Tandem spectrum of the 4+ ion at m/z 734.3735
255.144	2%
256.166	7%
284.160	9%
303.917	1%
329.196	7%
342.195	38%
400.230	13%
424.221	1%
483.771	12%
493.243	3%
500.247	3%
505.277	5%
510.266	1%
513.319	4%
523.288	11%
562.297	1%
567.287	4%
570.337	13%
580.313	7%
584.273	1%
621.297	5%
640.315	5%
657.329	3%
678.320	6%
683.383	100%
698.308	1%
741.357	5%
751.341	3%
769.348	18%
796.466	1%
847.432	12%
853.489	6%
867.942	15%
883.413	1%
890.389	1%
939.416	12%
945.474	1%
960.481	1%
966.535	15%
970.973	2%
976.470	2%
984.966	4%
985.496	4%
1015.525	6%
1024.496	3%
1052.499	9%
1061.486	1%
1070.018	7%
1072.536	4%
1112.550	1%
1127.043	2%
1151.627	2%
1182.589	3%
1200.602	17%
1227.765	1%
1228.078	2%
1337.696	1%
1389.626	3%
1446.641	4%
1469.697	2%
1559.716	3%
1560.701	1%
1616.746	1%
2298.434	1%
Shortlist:
1) GPTGPIGPP(ox)GPAGQPGDKGEGGAP(ox)GLP(ox)GIAGPR, 70%
2) anything else, 30%
Observed mass: 2933.465 Da
What each peak is:
255.144	2% y2-NH3+
256.166	7% ?
284.160	9% P(ox)GL internal
303.917	1% ?
329.196	7% y3+
342.195	38% y7++
400.230	13% y4+
424.221	1% ?
483.771	12% y10++
493.243	3% PP(ox)GPAG internal
500.247	3% ?
505.277	5% b6-H2O+
510.266	1% ?
513.319	4% y5+
523.288	11% b6+
562.297	1% b7-H2O+
567.287	4% ?
570.337	13% y6+
580.313	7% b7+
584.273	1% ?
621.297	5% ?
640.315	5% ?
657.329	3% ?
678.320	6% ?
683.383	100% y7+
698.308	1% ?
741.357	5% ?
751.341	3% ?
769.348	18% ?
796.466	1% y8+
847.432	12% b10+
853.489	6% y9+
867.942	15% y19++
883.413	1% ?
890.389	1% ?
939.416	12% ?
945.474	1% ?
960.481	1% y21++
966.535	15% y10+
970.973	2% ?
976.470	2% b23-NH3++
984.966	4% b23++
985.496	4% ?
1015.525	6% b12+
1024.496	3% ?
1052.499	9% ?
1061.486	1% b25-NH3++
1070.018	7% b25++
1072.536	4% b13+
1112.550	1% ?
1127.043	2% ?
1151.627	2% y13+
1182.589	3% b14-H2O+
1200.602	17% b14+
1227.765	1% ?
1228.078	2% ?
1337.696	1% y15+
1389.626	3% ?
1446.641	4% ?
1469.697	2% b17+
1559.716	3% ?
1560.701	1% ?
1616.746	1% ?
2298.434	1% ?

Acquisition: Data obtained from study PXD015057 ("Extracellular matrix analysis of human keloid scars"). The sample was sourced from Homo sapiens. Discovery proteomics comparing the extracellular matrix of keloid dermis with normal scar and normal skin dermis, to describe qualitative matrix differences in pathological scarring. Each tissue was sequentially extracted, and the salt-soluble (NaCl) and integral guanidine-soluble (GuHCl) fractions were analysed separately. Sample details: material: dermis (de-epithelialized skin); extract: 4 M guanidine hydrochloride (integral ECM fraction). Proteins were cut into peptides with trypsin. The mass spectrometer was Q Exactive.